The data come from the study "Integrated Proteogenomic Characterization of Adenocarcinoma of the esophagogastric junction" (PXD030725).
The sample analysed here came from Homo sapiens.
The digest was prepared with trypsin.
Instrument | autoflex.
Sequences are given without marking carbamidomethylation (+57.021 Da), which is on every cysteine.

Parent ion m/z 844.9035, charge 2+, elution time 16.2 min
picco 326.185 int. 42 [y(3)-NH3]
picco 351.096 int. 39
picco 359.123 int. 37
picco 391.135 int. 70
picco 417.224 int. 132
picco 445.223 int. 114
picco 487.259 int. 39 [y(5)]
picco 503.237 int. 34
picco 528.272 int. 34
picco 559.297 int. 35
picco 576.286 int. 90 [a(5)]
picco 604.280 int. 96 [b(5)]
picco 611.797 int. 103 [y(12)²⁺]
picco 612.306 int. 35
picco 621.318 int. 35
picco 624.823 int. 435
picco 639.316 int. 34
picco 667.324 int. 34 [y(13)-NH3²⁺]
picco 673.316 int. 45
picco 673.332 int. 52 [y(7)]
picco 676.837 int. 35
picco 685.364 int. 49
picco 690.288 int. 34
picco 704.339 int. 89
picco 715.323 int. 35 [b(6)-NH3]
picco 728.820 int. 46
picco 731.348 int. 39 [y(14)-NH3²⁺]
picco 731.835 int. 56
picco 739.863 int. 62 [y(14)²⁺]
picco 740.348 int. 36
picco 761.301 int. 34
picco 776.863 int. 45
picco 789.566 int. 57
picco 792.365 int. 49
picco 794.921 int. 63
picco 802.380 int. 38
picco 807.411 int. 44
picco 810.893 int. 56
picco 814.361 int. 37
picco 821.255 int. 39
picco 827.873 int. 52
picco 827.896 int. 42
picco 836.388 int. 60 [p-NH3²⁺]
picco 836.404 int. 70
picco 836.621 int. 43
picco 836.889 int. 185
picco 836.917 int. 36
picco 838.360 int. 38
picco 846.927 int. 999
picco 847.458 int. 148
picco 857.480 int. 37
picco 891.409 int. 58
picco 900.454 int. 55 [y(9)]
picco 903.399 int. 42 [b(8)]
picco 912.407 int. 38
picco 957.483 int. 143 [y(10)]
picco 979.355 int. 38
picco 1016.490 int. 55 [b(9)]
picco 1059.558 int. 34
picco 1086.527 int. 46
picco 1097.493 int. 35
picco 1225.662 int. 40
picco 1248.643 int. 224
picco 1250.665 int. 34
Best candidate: (pyro)-QVQQHQGNLDASGPAR - 99%
Error: -6.0 ppm
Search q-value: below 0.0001
Protein match: Cytochrome P450 2S1 (CYP2S1, Q96SQ9)
Position in protein: 251-266
Observed mass: 1687.792 Da